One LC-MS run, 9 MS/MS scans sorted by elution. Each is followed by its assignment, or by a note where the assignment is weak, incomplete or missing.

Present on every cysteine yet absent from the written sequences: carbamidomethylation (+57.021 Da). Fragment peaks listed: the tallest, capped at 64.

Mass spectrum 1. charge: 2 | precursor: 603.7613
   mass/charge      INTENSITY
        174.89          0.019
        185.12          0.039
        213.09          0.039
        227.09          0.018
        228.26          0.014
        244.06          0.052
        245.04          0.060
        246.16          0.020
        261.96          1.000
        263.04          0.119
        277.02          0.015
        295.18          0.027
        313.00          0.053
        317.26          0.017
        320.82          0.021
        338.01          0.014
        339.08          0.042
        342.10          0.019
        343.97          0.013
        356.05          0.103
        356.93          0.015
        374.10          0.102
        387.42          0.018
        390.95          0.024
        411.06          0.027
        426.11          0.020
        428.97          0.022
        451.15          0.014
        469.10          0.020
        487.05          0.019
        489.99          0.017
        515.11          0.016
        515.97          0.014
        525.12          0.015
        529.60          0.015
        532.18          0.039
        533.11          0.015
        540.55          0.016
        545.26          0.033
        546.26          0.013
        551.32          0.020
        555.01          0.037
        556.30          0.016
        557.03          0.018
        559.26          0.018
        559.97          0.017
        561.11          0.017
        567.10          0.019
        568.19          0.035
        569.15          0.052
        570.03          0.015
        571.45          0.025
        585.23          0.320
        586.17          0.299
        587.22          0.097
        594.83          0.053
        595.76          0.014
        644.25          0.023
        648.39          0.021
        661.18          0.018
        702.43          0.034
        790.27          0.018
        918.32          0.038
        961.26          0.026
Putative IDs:
- CQQEESQAAR (confidence 90%)
Modifications: only the fixed ones
Molecular formula: C45H75N17O20S
Mass error: -1.2 ppm
Cleavages seen: 3 of 9
Peak annotations: 532.18 (y5) | 918.32 (y8) | 961.26 (b8) | 644.25 (y6-NH3) | 594.83 (prec-H2O^2) | 533.11 (y5 iso1)

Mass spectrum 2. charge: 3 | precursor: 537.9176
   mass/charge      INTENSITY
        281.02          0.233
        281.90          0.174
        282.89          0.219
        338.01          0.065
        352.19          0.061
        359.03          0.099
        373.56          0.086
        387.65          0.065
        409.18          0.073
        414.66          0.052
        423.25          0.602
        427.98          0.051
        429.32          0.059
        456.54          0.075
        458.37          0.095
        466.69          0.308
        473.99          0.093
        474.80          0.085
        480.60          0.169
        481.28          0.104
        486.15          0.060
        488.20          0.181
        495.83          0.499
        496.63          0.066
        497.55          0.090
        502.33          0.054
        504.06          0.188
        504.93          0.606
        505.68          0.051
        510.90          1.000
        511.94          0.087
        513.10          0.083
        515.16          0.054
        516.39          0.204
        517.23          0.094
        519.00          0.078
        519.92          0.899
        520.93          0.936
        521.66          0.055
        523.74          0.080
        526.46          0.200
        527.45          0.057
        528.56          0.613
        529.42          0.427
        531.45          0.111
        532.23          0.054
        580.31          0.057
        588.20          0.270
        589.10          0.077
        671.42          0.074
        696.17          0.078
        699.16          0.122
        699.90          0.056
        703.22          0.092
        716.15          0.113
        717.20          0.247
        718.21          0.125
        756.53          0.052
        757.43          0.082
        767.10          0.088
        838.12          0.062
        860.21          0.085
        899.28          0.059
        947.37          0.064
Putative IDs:
- VDTHIHAAACM(+15.99)NQK (confidence 90%)
Modifications: oxidation on M11
Molecular formula: C65H106N22O22S2
Mass error: +1.0 ppm
Cleavages seen: 7 of 13
Peak annotations: 696.17 (y5) | 767.10 (y6) | 523.74 (y9^2) | 580.31 (y10^2) | 466.69 (y12^3) | 504.93 (y13^3) | 703.22 (b6) | 352.19 (b6^2) | 423.25 (b8^2)

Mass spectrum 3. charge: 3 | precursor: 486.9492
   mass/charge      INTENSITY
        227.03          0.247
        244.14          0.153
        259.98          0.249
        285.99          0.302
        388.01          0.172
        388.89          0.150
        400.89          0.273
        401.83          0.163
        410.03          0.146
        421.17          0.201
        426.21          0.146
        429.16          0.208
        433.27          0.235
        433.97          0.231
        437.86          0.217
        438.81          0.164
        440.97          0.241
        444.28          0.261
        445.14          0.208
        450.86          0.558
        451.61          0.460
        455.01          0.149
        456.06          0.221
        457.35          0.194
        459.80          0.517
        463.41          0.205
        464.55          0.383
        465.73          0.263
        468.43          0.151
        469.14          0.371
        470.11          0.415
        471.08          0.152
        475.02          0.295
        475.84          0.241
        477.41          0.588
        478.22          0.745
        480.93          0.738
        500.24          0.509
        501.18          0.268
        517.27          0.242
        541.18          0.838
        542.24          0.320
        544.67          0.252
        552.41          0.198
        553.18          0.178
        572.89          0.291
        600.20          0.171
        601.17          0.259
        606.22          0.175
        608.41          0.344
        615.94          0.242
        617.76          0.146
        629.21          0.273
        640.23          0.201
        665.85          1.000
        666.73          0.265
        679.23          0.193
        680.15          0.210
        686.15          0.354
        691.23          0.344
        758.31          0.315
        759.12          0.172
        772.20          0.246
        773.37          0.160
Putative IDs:
- KPEAPPAKVPEAPK (confidence 99%)
Modifications: none
Molecular formula: C67H111N17O19
Mass error: +1.1 ppm
Cleavages seen: 9 of 13
Peak annotations: 244.14 (y2) | 444.28 (y4) | 541.18 (y5) | 640.23 (y6) | 469.14 (y9^2) | 517.27 (y10^2) | 665.85 (y13^2) | 426.21 (b4) | 691.23 (b7) | 459.80 (b9^2) | 572.89 (b11^2) | 608.41 (b12^2) | 480.93 (prec-H2O^3) | 542.24 (y5 iso1)

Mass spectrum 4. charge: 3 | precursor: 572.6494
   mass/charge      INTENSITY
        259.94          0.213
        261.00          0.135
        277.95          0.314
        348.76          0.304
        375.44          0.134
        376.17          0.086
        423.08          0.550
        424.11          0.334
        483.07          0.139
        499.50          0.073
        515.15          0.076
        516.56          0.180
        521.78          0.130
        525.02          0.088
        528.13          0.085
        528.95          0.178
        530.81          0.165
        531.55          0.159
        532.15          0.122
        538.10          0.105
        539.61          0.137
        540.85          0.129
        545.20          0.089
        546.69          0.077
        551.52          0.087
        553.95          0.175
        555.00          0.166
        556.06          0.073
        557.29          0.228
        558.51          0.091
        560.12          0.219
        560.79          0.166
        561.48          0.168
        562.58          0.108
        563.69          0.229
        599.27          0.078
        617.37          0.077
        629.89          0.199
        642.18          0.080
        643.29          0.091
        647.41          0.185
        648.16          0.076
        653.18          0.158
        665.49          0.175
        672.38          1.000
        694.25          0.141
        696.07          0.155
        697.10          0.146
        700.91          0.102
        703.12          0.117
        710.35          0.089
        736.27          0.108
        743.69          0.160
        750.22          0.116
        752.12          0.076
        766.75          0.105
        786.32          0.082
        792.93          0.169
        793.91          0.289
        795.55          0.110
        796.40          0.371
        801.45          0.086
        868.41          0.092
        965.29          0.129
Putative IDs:
- ALMGGGGKAKVSGRPSSR (confidence 60%)
- other (confidence 40%)
Peak annotations: 700.91 (y15^2) | 766.75 (y16^2) | 672.38 (b8 or y14^2)

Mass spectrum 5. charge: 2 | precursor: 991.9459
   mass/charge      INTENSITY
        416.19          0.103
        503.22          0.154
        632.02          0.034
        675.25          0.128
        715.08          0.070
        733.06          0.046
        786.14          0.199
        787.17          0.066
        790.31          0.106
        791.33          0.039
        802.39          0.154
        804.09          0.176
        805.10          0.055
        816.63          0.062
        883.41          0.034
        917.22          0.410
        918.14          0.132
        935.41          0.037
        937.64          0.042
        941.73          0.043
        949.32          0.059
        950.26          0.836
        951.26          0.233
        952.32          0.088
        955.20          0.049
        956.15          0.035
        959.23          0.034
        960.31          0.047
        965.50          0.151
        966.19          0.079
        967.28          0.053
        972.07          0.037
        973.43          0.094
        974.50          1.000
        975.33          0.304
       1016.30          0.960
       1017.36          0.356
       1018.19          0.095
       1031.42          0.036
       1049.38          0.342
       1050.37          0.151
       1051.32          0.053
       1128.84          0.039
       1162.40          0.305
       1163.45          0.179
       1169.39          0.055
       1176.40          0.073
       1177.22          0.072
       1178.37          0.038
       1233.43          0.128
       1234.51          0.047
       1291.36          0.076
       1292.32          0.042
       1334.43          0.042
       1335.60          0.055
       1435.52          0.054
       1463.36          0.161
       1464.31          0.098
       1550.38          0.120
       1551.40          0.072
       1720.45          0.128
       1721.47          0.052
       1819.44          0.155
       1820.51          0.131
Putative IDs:
- M(+15.99)DMHGFDDLTREMQLK (confidence 50%)
- MDM(+15.99)HGFDDLTREMQLK (confidence 5%)
- other (confidence 45%)
Peak annotations under the best match: 804.09 (y6) | 1720.45 (y14) | 1435.52 (y12-NH3) | 1819.44 (b15-NH3) | 786.14 (y6-H2O or y13-H2O^2) | 805.10 (y6 iso1) | 1721.47 (y14 iso1) | 1820.51 (b15-NH3 iso1)

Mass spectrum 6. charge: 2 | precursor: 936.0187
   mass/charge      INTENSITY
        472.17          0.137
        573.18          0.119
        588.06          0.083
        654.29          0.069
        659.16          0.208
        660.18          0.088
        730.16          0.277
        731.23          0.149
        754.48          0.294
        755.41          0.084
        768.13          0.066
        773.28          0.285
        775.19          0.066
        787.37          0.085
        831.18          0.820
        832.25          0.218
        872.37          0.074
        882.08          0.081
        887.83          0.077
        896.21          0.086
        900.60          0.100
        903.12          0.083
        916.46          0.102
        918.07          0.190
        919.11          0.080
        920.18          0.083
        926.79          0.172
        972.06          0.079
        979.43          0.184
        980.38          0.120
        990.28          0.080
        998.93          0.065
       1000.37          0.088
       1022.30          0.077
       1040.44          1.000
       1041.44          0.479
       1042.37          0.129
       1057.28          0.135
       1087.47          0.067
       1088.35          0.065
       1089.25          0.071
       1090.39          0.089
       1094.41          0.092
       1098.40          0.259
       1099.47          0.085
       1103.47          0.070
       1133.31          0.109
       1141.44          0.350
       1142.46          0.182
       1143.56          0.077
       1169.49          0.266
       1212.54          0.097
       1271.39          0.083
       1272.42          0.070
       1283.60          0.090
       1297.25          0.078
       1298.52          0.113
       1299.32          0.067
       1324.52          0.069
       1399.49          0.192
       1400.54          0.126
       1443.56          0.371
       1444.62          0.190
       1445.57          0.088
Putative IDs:
- KLSVPQDLMIEELSLR (confidence 90%)
Modifications: none
Molecular formula: C82H143N21O26S
Mass error: -0.3 ppm
Cleavages seen: 3 of 15
Peak annotations: 990.28 (y8) | 1103.47 (y9) | 1443.56 (y12) | 1444.62 (y12 iso1)

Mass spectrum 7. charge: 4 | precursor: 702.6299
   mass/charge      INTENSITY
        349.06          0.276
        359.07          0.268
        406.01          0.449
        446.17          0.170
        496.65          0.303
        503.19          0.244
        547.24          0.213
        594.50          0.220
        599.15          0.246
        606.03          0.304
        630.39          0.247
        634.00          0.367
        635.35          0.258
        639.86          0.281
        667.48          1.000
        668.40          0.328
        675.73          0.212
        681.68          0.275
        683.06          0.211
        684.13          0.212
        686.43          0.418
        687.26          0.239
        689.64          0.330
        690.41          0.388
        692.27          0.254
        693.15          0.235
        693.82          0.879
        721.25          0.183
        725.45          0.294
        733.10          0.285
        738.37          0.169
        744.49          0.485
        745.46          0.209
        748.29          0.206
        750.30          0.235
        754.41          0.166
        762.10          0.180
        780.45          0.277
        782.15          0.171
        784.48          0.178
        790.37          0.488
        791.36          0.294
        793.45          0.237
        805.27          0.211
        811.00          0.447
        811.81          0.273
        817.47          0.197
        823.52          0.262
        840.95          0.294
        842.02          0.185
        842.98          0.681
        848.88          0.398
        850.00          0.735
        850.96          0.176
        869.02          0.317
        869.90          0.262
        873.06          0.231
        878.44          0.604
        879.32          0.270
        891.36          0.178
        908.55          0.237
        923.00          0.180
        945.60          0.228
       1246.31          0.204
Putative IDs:
- NMLFSGTNIAAGKAVGIVATTGVSTEIGK (confidence 90%)
Modifications: none
Molecular formula: C122H207N33O40S
Mass error: +0.2 ppm
Cleavages seen: 10 of 28
Peak annotations: 547.24 (y5) | 634.00 (y6) | 790.37 (y8) | 891.36 (y9) | 496.65 (y10^2) | 686.43 (y22^3) | 359.07 (b3) | 738.37 (b15^2) | 823.52 (b17^2) | 908.55 (b19^2) | 1246.31 (b26^2) | 446.17 (y4 or y9^2) | 733.10 (y7 or b7-H2O) | 791.36 (y8 iso1)

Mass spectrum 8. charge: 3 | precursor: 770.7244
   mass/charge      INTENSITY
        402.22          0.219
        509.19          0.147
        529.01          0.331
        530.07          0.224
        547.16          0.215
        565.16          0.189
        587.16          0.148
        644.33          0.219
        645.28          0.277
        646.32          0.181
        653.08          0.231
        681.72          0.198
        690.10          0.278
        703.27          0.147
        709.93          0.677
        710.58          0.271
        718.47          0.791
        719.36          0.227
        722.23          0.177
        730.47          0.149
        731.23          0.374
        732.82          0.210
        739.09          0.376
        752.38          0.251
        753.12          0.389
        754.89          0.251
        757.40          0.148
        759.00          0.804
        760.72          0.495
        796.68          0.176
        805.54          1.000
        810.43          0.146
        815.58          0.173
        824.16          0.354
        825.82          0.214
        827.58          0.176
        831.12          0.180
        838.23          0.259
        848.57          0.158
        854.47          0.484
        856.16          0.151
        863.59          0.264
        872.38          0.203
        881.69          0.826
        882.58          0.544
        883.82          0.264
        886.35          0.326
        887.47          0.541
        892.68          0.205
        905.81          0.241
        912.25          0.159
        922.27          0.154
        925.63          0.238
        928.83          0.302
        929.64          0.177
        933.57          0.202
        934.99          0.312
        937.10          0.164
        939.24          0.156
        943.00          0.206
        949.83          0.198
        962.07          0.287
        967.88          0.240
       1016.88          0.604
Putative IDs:
- TSSSPPSSSASLKSNSASYIPVR (confidence 50%)
- QGQYSPMAIEEQVAVIYAGVR picked at isotope +1 (confidence 5%)
- other (confidence 45%)
Peak annotations under the best match: 805.54 (y7) | 892.68 (y8) | 644.33 (b7) | 731.23 (b8) | 653.08 (b14^2) | 709.93 (b15^2)

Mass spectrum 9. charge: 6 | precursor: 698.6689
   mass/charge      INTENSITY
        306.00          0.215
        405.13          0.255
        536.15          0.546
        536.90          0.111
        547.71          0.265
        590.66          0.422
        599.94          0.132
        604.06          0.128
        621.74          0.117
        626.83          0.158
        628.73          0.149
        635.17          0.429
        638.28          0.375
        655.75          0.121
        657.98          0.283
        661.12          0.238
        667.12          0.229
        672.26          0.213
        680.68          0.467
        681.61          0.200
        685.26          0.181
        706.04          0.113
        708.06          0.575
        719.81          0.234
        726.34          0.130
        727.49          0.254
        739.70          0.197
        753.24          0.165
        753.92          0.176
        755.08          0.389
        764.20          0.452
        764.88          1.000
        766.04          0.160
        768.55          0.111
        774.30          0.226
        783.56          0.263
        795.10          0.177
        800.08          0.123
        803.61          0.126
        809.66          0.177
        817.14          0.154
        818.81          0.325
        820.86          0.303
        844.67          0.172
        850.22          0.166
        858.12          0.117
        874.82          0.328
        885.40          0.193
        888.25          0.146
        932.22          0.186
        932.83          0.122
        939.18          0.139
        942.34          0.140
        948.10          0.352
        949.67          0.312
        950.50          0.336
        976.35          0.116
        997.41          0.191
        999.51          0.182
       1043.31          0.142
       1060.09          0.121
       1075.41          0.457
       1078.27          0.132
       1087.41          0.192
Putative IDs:
- MLGQTPTKEELDAIIEEVDEDGSGTIDFEEFLVMMVR (confidence 90%)
Modifications: none
Molecular formula: C181H288N42O65S3
Mass error: +0.3 ppm
Cleavages seen: 9 of 36
Peak annotations: 405.13 (y3) | 536.15 (y4) | 635.17 (y5) | 672.26 (b12^2) | 708.06 (b13^2) | 764.20 (b14^2) | 820.86 (b15^2) | 885.40 (b16^2) | 999.51 (b18^2)

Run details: Digested with trypsin. The method of fragmentation was CID. Expect fragment mass errors of up to 0.5 m/z.